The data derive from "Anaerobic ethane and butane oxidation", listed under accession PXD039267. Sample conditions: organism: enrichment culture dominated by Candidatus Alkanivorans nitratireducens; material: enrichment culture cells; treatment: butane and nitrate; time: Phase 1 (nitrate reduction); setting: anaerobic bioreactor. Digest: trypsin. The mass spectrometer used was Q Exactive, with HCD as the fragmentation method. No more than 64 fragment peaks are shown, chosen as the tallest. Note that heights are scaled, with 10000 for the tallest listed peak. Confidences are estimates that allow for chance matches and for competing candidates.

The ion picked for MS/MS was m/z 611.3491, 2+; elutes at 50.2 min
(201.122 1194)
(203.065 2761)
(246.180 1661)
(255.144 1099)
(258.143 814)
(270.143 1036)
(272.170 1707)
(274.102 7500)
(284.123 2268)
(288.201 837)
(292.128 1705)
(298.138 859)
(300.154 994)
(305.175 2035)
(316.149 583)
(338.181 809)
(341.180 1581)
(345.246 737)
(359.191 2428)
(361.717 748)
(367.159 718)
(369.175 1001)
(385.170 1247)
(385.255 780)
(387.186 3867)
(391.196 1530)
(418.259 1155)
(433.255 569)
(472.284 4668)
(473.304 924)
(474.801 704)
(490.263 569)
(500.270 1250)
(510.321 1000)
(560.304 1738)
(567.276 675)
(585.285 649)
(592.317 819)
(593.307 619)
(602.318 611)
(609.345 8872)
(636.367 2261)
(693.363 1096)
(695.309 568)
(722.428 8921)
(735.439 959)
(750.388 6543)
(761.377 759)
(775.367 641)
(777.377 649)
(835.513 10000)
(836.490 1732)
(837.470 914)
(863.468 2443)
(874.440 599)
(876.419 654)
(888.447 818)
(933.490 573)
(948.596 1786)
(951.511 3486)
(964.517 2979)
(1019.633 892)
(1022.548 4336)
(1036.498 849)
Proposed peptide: SDAILLHSLPR
Match probability: 99%
Explained intensity: 55%
Bonds covered: 8 of 10
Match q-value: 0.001
Neutral mass: 1220.684 Da
Residues whose order the peaks leave open: S1-D2, P10-R11
Peak annotations: 272.170 y2 +PR, 385.255 y3 +L, 472.284 y4 +S, 609.345 y5 +H, 305.175 y5^2+, 722.428 y6 +L, 361.717 y6^2+, 835.513 y7 +L, 418.259 y7^2+, 948.596 y8 +I, 474.801 y8^2+, 1019.633 y9 +A, 510.321 y9^2+, 203.065 b2 +SD, 274.102 b3 +A, 387.186 b4 +I, 500.270 b5 +L, 255.144 y2-NH3, 592.317 y5-NH3, 369.175 b4-H2O, 359.191 a4, 201.122 int. SL, 300.154 int. DAI, 338.181 int. LHS